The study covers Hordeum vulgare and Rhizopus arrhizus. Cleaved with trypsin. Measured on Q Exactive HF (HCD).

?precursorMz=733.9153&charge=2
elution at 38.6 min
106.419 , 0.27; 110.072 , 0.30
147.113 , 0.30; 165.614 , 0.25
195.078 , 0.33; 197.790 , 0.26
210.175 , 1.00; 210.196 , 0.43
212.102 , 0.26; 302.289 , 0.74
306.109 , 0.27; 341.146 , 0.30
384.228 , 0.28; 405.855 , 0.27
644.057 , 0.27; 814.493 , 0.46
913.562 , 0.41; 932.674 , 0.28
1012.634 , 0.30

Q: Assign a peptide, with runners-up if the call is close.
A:
  NPENVVLLEQAIK [very high]

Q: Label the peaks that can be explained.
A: 147.113 is y1, 195.078 is b2-NH3, 212.102 is b2, 341.146 is b3, 814.493 is y7, 913.562 is y8, 1012.634 is y9

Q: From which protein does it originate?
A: Uncharacterized protein (G6F64_005554, A0A9P6XAD7, Rhizopus oryzae), residues 551 to 563 (not unique: other genes encoding it, 1).

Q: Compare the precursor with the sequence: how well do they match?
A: The calculated m/z comes out at 733.9143, for an error of +1.4 ppm.